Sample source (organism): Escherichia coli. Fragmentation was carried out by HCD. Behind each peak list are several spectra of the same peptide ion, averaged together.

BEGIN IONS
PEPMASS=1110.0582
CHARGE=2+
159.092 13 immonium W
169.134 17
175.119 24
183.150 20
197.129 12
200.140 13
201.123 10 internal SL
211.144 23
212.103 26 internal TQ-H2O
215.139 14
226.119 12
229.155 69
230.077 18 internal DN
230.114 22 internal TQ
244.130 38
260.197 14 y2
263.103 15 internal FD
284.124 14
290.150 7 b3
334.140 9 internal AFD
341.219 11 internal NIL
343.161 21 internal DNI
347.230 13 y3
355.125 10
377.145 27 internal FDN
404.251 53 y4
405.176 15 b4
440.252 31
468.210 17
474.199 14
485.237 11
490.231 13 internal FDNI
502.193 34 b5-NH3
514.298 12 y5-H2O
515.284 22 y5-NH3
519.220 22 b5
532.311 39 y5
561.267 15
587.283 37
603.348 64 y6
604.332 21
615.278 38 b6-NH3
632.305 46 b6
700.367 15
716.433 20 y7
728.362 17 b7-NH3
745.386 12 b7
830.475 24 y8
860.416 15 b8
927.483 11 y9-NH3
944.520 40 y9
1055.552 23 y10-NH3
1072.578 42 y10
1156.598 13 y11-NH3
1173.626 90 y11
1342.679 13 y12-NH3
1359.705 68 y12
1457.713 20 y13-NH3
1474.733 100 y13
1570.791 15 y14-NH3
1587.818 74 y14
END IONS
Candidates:
1. AAFDNILDWTQNNLAQGSLK, almost certain
Calculated monoisotopic mass: 2218.1018 Da; Intensity explained: 73%; Bonds covered: 16 of 19; Protein match: Endoglucanase (bcsZ, P37651); Order taken from the database: A1-F3, L19-K20